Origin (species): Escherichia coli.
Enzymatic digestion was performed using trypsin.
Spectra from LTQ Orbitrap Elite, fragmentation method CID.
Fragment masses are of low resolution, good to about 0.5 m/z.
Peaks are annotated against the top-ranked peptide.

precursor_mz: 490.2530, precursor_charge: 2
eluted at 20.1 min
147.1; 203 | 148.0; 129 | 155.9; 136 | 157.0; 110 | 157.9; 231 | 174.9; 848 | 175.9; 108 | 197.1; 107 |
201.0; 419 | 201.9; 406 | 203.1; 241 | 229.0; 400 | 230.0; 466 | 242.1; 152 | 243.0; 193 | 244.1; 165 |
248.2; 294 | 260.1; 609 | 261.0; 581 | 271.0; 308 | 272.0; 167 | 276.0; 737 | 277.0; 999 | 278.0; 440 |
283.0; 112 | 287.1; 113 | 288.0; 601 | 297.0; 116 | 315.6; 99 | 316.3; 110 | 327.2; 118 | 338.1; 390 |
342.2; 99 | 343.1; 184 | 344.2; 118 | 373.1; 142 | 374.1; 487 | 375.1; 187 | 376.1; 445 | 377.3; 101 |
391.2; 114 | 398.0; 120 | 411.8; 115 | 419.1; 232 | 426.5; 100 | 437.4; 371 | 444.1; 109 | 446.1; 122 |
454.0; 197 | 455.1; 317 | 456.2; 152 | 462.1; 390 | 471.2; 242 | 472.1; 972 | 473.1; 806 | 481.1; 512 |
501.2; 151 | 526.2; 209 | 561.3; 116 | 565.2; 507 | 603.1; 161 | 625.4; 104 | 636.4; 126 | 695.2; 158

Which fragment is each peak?
y1 (174.9), y2 (338.1), y5 (565.2), y5 2+ (283.0), b2 (230.0), b5 (472.1), y3-H2O (419.1), b4-NH3 (398.0), p-H2O 2+ (481.1)

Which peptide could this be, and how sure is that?
QTNAGAVYR - secure, 99%

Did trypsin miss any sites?
No missed sites.

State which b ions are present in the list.
b2 and b5.

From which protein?
DNA-binding transcriptional repressor Mlc (mlc, P50456), residues 15 to 23.